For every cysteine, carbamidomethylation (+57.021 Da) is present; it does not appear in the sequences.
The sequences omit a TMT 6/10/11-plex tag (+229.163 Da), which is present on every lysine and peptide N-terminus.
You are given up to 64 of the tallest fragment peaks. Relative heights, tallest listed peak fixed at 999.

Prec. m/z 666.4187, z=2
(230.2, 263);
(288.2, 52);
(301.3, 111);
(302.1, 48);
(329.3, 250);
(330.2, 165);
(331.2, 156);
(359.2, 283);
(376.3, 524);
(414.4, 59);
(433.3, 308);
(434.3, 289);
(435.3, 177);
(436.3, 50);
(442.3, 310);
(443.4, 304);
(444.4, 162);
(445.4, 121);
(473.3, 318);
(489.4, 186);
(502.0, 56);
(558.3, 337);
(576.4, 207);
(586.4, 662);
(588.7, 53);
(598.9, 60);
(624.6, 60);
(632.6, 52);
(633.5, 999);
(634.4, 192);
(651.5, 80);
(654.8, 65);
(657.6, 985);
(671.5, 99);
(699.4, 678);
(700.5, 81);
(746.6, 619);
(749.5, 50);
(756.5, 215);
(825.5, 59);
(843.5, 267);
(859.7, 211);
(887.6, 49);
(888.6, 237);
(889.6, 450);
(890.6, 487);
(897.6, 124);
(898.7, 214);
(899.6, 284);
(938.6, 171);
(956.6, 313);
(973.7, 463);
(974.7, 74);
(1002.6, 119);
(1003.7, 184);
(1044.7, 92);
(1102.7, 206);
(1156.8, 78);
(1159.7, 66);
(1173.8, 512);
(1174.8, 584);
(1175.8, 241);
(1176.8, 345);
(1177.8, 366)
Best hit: ENLLGSIK 0.99
Mods: only the fixed ones
Chemical formula: C54[13C]8H108N12[15N]2O17
Calculated monoisotopic mass: 1330.8226 Da
Mass error: +0.2 ppm
Explained intensity: 50%
Bonds covered: 7 of 7
From protein: Transcriptional regulator ATRX (ATRX, P46100)
Position in protein: 1767-1774
Species: Homo sapiens
Observed mass: 1330.823 Da
Order not fixed by the main ion series: none
Explained peaks:
  359.2 b1
  376.3 y1
  473.3 b2
  489.4 y2
  558.3 a3
  576.4 y3
  586.4 b3
  633.5 y4
  634.4 y4 isotope
  657.6 parent-H2O++
  671.5 a4
  699.4 b4
  700.5 b4 isotope
  746.6 y5
  756.5 b5
  825.5 b6-H2O
  843.5 b6
  859.7 y6
  938.6 b7-H2O
  956.6 b7
  973.7 y7
  974.7 y7 isotope

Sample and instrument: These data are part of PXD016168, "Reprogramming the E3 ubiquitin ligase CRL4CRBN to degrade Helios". The origin of the sample is Homo sapiens. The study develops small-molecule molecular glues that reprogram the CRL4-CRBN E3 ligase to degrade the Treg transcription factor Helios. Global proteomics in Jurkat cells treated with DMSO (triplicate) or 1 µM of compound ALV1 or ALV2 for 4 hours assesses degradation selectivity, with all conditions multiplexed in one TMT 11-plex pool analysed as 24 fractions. The sample: run type: fraction series; strain: Jurkat; material: cells; health: T-cell acute lymphoblastic leukemia cell line; time: 4 hours; tmt channels: vehicle (DMSO) x3, ALV1 1 µM, ALV2 1 µM; fraction: 23. Proteolysis was carried out with trypsin. Acquisition: CID on Orbitrap Fusion Lumos. MS2 resolution: low (0.5 m/z tolerance).